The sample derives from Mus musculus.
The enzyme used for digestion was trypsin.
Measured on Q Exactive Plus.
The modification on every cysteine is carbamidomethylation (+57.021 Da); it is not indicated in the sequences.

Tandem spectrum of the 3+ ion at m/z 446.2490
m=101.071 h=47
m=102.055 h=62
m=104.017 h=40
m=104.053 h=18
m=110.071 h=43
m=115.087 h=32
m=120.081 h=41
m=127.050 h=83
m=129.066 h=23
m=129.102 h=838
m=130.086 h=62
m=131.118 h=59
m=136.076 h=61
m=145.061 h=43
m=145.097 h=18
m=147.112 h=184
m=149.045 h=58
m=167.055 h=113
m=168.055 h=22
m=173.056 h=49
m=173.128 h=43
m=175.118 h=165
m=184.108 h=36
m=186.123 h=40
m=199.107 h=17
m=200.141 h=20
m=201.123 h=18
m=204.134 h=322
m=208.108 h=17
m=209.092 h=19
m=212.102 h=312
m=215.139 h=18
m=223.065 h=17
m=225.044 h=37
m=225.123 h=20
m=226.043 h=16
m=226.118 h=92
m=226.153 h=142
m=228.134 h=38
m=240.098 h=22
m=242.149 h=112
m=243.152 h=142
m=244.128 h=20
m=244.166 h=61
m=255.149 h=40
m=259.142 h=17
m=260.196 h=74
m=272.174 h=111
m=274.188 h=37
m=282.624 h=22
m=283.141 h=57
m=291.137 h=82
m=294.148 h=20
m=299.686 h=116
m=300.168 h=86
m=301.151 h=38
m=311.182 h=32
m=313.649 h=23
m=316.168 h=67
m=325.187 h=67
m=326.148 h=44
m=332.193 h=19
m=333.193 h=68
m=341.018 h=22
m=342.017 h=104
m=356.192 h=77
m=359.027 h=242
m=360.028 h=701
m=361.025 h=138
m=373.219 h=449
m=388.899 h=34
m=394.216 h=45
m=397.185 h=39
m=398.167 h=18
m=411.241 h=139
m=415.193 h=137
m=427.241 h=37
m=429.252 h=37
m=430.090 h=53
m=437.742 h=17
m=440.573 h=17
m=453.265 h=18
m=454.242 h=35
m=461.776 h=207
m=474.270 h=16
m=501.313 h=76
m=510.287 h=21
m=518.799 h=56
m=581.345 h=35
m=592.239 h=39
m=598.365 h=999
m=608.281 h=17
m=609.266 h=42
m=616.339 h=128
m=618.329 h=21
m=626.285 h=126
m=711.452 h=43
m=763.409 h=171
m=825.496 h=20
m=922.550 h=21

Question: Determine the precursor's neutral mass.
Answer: 1335.725 Da, where the mass equals 3 times (m/z − 1.00728).

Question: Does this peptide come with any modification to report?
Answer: No, none.

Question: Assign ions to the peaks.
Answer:
175.12 → y1 +R
373.22 → y3 +PT
501.31 → y4 +K
598.37 → y5 +P
299.69 → y5++
711.45 → y6 +I
825.50 → y7 +N
922.55 → y8 +P
461.78 → y8++
518.80 → y9++ +N
388.90 → y10+++ +K
427.24 → y11+++ +D
173.06 → b2 +GD
301.15 → b3 +K
415.19 → b4 +N
626.29 → b6 +PN
313.65 → b6++
259.14 → y2-NH3
356.19 → y3-NH3
581.35 → y5-NH3
453.27 → y8-NH3++
510.29 → y9-NH3++
283.14 → b3-H2O
397.19 → b4-H2O
398.17 → b4-NH3
608.28 → b6-H2O
609.27 → b6-NH3
145.06 → a2
440.57 → prec-NH3+++
325.19 → int(PNI)
326.15 → int(NPN)
454.24 → int(KNPN)

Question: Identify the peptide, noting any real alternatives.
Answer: GDKNPNIPKPTR, very high